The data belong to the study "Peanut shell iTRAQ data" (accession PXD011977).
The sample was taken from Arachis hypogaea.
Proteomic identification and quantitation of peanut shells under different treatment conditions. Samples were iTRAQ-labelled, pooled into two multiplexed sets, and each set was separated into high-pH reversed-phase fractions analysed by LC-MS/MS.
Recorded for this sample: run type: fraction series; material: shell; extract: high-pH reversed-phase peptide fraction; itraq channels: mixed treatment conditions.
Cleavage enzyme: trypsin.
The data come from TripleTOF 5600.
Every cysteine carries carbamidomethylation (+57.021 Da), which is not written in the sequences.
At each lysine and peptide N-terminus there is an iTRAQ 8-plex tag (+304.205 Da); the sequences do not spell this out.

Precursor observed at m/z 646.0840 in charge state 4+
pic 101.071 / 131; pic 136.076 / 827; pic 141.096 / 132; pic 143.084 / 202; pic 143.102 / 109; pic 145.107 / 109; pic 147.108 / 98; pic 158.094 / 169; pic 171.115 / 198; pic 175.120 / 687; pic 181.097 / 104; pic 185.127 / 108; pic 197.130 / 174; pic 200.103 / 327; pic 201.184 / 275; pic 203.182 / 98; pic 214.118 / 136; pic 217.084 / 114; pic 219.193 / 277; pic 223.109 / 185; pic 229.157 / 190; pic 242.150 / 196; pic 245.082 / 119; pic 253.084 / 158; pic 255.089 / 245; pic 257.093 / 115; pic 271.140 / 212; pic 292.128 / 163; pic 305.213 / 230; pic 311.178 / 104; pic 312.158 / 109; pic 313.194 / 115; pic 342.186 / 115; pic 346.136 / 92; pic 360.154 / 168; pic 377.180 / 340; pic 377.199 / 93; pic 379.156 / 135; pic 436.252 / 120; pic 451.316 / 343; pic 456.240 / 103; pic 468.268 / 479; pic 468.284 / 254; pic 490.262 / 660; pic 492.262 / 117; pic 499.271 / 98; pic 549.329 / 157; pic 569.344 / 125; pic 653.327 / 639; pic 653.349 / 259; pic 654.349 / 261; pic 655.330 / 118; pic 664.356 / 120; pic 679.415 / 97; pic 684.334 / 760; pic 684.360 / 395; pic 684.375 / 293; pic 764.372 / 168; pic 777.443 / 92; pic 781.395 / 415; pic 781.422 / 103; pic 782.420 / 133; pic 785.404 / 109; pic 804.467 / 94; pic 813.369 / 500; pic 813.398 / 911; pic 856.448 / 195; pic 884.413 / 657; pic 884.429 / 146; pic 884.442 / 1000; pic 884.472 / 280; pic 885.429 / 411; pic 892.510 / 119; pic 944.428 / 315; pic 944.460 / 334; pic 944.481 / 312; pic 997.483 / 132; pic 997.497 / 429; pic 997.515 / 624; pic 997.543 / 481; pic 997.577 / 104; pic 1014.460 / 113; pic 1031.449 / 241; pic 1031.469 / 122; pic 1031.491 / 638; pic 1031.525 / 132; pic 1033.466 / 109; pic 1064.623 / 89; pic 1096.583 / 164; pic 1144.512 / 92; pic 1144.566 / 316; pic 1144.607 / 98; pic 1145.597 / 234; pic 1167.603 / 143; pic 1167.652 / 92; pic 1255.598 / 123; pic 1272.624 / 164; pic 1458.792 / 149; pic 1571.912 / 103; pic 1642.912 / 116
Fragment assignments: 175.120 (y1 +R), 377.180 (y3 +SD), 490.262 (y4 +I), 653.327 (y5 +Y), 781.395 (y6 +Q), 944.460 (y7 +Y), 1031.469 (y8 +S), 1144.566 (y9 +L), 1272.624 (y10 +Q), 468.268 (b1 +Y), 684.360 (b3 +TD), 813.398 (b4 +E), 884.429 (b5 +A), 997.515 (b6 +L), 1096.583 (b7 +V), 1167.603 (b8 +A), 158.094 (y1-NH3), 360.154 (y3-NH3), 764.372 (y6-NH3), 1014.460 (y8-NH3), 1255.598 (y10-NH3), 785.404 (a4), 214.118 (internal AAA), 242.150 (internal VAA), 271.140 (internal AAQ), 101.071 (imm(Q)), 136.076 (imm(Y)), 305.213 (whole tag)
Proposed peptide: YTDEALVAAAQLSYQYISDR
How sure: 0.99
Next best: nothing close
PTMs: only the fixed ones
Molecular formula: C108[13C]7H177N28[15N]O38
Monoisotopic mass: 2580.3015 Da
Precursor error: +2.1 ppm
Explained intensity: 38%
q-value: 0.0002
From protein: Clp R domain-containing protein (Ahy_A08g041178, A0A445C1V2)
Protein positions: 493-512
Taxon: Arachis hypogaea
Order taken from the database: T2-D3, S18-D19